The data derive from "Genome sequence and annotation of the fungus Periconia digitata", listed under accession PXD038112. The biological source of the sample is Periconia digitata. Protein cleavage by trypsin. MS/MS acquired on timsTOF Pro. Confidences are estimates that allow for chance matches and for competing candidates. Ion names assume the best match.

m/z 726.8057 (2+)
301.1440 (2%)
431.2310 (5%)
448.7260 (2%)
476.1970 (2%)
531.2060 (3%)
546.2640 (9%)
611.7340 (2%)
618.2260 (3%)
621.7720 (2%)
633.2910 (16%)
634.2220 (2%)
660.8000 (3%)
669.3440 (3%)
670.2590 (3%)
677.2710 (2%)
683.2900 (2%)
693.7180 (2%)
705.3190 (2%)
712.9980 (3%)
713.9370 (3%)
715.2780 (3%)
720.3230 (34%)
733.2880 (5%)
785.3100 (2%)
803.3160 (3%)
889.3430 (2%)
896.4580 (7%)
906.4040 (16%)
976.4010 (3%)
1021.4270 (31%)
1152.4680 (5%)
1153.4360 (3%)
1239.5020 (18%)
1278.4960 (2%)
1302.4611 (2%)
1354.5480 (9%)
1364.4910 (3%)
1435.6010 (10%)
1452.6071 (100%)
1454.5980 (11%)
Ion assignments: 431.2310 = y3 +QQR | 546.2640 = y4 +D | 633.2910 = y5 +S | 720.3230 = y6 +S | 906.4040 = y7 +W | 1021.4270 = y8 +D | 1152.4680 = y9 +M | 1239.5020 = y10 +S | 677.2710 = y11^2 +N | 301.1440 = b3 +VNS | 733.2880 = b6 +MDW | 1278.4960 = b11 | 611.7340 = y10-NH3^2 | 715.2780 = b6-H2O | 889.3430 = b8-H2O | 1452.6071 = p
What it could be:
- VNSMDWSSDQQR: near certain
PTMs: none
Chemical formula: C58H89N19O23S
Calculated monoisotopic mass: 1451.6099 Da
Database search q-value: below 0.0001
Source protein: Flavin-containing monooxygenase (PDIGIT_LOCUS11102, A0A9W4UNN0)
Location: 109-120
Neutral mass: 1451.597 Da